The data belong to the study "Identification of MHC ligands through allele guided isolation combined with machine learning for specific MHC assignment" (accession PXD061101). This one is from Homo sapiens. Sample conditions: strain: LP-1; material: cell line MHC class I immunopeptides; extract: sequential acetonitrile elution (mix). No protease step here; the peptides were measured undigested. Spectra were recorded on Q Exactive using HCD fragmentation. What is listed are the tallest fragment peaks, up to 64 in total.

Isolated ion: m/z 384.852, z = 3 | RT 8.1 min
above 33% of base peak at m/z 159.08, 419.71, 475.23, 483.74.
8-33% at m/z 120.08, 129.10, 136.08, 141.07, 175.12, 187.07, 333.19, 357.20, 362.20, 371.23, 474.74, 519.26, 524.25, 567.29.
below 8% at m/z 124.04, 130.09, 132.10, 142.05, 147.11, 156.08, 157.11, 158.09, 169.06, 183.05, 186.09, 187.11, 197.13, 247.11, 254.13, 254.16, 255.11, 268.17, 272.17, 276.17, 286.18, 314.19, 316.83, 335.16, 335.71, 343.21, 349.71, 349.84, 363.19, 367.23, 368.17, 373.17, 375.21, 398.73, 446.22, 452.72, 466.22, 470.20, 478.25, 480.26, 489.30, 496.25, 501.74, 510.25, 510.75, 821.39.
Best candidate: DAQDRSFGTR
Estimated confidence: 99%
Elemental formula: C46H73N17O18; Backbone bonds with an ion: 9 of 9; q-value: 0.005
Peak annotations:
mz,ion
175.12,y1 +R
276.17,y2 +T
333.19,y3 +G
480.26,y4 +F
567.29,y5 +S
362.20,y6++ +R
419.71,y7++ +D
483.74,y8++ +Q
519.26,y9++ +A
187.07,b2 +DA
157.11,y1-H2O
158.09,y1-NH3
821.39,y7-NH3
474.74,y8-H2O++
475.23,y8-NH3++
510.25,y9-H2O++
510.75,y9-NH3++
169.06,b2-H2O
159.08,a2
120.08,imm(F)